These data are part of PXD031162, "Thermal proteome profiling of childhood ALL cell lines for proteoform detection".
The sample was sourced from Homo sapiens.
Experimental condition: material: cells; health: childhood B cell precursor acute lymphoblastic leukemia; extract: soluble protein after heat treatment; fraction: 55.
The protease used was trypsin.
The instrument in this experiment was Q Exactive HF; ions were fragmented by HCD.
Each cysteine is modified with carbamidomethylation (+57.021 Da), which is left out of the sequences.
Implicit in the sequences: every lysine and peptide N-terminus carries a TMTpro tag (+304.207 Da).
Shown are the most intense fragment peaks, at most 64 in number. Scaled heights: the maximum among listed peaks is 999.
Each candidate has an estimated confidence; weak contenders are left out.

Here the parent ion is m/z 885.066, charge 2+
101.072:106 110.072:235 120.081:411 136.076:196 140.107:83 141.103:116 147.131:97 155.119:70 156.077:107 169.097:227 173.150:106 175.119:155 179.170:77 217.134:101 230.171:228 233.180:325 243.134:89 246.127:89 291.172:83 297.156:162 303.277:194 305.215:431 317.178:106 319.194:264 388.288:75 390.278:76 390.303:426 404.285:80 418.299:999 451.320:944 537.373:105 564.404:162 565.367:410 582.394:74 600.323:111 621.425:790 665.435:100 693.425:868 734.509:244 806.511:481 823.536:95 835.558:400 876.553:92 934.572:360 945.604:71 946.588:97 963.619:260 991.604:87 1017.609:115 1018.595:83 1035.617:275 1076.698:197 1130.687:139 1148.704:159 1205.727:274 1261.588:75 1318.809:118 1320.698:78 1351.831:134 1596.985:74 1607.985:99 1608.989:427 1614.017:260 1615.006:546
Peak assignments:
451.320  y1
564.404  y2
621.425  y3
734.509  y4
835.558  y5
963.619  y6
1076.698  y7
1351.831  y9
418.299  b1
565.367  b2
693.425  b3
806.511  b4
934.572  b5
1035.617  b6
1148.704  b7
1205.727  b8
1318.809  b9
945.604  y6-H2O
946.588  y6-NH3
1017.609  b6-H2O
1018.595  b6-NH3
1130.687  b7-H2O
390.303  a1
537.373  a2
665.435  a3
876.553  precursor-NH3(2+)
101.072  imm Q
120.081  imm F
305.215  cleaved tag
Plausible peptides:
1. LFQLQTLGLK: 0.99
Elemental formula: C71[13C]14H143N15[15N]4O20
Calculated mass: 1768.1108 Da
Explained intensity: 64%
Bond coverage: 9 of 9
Measured neutral mass: 1768.117 Da
Residues whose order the peaks leave open: none